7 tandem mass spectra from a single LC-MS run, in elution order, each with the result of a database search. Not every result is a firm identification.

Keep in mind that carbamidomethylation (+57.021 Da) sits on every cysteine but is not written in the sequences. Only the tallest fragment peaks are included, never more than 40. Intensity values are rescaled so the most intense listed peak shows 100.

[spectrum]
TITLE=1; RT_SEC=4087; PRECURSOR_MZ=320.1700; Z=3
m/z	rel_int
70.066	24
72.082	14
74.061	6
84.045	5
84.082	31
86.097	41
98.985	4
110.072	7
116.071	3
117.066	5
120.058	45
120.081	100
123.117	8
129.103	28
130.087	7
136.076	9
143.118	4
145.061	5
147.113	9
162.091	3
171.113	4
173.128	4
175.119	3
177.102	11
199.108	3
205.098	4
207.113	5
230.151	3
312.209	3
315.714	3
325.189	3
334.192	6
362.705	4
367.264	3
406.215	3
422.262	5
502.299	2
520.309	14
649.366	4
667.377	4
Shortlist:
1. FSGFGSTKK [90%]
Peaks accounted for: {"imm(F)": 120.081, "imm(K-NH3)": 84.082, "y1-H2O": 129.103, "y5": 520.309, "y1": 147.113, "y1-NH3": 130.087, "y6++": 334.192, "y1++": 74.061, "a2": 207.113, "y7++": 362.705, "y6": 667.377, "y6-H2O": 649.366, "y8++": 406.215, "y6-H2O++": 325.189, "y5-H2O": 502.299}

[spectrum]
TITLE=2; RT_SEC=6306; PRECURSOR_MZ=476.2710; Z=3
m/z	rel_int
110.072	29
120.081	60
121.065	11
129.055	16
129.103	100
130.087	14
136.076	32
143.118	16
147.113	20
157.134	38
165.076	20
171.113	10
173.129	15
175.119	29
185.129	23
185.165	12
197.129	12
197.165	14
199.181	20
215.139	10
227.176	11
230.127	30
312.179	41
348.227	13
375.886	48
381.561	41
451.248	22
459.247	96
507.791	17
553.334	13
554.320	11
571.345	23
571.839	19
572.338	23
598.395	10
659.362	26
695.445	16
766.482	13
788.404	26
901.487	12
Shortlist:
1. [Acetyl]-ELKLLESIFHR [90%]
Peaks accounted for: {"y3": 459.247, "imm(F)": 120.081, "y2": 312.179, "y9+++": 381.561, "y3++": 230.127, "y1": 175.119, "imm(H)": 110.072, "y6": 788.404, "y5": 659.362, "y9++ isotope": 572.338, "y7++": 451.248, "int LL-CO": 199.181, "y9++": 571.839, "y8++": 507.791, "y7": 901.487, "int LL": 227.176, "y4-H2O": 554.320}

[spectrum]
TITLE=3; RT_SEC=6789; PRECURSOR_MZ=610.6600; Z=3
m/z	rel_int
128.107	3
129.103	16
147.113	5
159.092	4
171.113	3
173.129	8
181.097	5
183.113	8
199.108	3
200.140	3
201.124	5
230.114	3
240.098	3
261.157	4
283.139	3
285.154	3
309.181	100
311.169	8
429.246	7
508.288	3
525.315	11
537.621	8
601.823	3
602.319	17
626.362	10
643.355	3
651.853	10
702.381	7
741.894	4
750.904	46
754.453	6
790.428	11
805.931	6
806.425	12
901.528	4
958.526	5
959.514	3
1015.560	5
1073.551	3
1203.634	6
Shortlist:
1. VTQ[Deamidated]PTVGMNFKTPRGPV [65%]
2. VTQPTVGMNFKTPRGPV isolated at M+1 [30%]
Peaks accounted for (best match): {"y14++": 750.904, "y11++": 602.319, "y15-H2O++": 806.425, "y5": 525.315, "y12++": 651.853, "y6": 626.362, "b2-H2O": 183.113, "a2": 173.129, "y13++": 702.381, "y7": 754.453, "y11": 1203.634, "b2": 201.124, "y9": 1015.560, "int PT-H2O": 181.097, "y8": 901.528, "y14-H2O++": 741.894, "int PT": 199.108, "y9++": 508.288, "int PT-CO": 171.113}

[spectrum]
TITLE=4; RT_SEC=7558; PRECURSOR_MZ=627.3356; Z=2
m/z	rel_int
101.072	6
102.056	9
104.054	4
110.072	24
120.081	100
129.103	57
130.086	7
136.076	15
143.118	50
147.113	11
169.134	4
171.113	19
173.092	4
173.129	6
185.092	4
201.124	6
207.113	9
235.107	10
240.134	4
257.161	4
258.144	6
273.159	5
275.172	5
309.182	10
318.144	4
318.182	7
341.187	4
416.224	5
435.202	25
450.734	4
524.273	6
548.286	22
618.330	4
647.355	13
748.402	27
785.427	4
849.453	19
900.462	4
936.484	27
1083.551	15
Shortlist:
1. GIFSTTVLCQK [99%]
Peaks accounted for: {"imm(F)": 120.081, "y1-H2O": 129.103, "a2": 143.118, "y8": 936.484, "y6": 748.402, "y3": 435.202, "y4": 548.286, "b2": 171.113, "y7": 849.453, "y9": 1083.551, "y5": 647.355, "y1": 147.113, "int FS": 235.107, "int FS-CO": 207.113, "b3": 318.182, "y1-NH3": 130.086, "y2-NH3": 258.144, "int TV": 201.124, "int TV-CO": 173.129, "imm(Q)": 101.072, "y7-H2O++": 416.224, "y2": 275.172, "y2-H2O": 257.161, "prec-H2O++": 618.330}

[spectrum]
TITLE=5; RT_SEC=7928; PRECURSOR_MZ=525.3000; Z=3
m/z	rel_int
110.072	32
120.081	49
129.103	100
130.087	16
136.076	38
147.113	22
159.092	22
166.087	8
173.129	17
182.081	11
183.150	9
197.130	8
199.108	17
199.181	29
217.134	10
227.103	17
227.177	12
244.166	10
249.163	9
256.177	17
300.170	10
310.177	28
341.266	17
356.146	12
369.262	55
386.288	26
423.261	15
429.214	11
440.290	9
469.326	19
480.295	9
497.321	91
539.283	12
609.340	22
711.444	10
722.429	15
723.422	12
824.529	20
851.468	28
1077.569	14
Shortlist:
1. RVIQPEEIWLYK [99%]
Peaks accounted for: {"y1-H2O": 129.103, "b4": 497.321, "b3": 369.262, "imm(Y)": 136.076, "y2": 310.177, "y6": 851.468, "imm(W)": 159.092, "y1": 147.113, "y4": 609.340, "a4": 469.326, "int PE": 227.103, "int PE-CO": 199.108, "b2": 256.177, "a3": 341.266, "y1-NH3": 130.087, "y5": 722.429, "y3": 423.261, "y8": 1077.569, "y8++": 539.283, "b6": 723.422, "int PEE": 356.146, "int EIW": 429.214, "int IW": 300.170, "b4++": 249.163, "b4-NH3": 480.295}

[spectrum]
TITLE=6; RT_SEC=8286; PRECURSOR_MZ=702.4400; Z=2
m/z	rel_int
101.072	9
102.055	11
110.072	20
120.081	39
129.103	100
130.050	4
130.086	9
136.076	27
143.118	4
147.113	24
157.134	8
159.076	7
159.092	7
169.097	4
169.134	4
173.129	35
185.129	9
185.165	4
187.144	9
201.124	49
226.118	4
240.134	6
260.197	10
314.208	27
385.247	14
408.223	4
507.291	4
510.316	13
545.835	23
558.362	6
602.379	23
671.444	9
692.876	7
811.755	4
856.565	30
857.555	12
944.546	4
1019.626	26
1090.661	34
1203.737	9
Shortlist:
1. SLIAYGKLQGLLK [99%]
Peaks accounted for: {"y1-H2O": 129.103, "b2": 201.124, "a2": 173.129, "y10": 1090.661, "y8": 856.565, "b3": 314.208, "imm(Y)": 136.076, "y9": 1019.626, "y1": 147.113, "y10++": 545.835, "y11++": 602.379, "b4": 385.247, "y9++": 510.316, "y2": 260.197, "y6": 671.444, "int IA": 185.129, "y11": 1203.737, "imm(Q)": 101.072, "y1-NH3": 130.086, "int IA-CO": 157.134, "y5": 558.362, "b10-H2O++": 507.291}

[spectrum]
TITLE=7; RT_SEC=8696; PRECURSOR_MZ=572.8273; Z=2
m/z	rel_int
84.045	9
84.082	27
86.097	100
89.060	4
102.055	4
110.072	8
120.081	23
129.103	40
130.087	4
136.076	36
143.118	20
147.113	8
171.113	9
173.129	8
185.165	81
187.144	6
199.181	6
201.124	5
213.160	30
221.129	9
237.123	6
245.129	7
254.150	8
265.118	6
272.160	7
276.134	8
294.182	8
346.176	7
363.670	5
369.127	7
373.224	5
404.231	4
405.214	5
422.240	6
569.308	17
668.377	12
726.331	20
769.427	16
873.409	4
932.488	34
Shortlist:
1. LVYTVFQFK [99%]
Peaks accounted for: {"imm(L/I)": 86.097, "a2": 185.165, "y1-H2O": 129.103, "imm(Y)": 136.076, "y7": 932.488, "b2": 213.160, "imm(K-NH3)": 84.082, "imm(F)": 120.081, "y4": 569.308, "y6": 769.427, "y5": 668.377, "imm(Q-NH3)": 84.045, "int TV-CO": 173.129, "int FQ": 276.134, "y2": 294.182, "y1": 147.113, "int YT-CO": 237.123, "int YT": 265.118, "y3": 422.240, "int TV": 201.124, "y3-NH3": 405.214, "y3-H2O": 404.231, "y1-NH3": 130.087}

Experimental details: Sample from Homo sapiens. Conditions of this sample: material: glioblastoma cell line cells. The data were collected using HCD fragmentation.